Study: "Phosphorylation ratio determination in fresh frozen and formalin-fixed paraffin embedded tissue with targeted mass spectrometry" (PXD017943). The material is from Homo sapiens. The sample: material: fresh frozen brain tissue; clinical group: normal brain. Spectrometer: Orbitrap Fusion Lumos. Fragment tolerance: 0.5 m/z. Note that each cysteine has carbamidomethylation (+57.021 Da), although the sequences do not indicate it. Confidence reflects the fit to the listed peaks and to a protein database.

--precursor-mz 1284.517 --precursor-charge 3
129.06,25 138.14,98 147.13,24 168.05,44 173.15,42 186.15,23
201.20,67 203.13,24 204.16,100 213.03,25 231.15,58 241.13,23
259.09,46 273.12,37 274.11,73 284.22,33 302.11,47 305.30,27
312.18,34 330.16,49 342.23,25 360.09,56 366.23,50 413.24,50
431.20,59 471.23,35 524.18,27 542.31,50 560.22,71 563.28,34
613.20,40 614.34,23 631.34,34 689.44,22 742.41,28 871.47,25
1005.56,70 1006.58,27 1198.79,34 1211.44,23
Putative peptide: no peptide assigned
Neutral mass: 3850.529 Da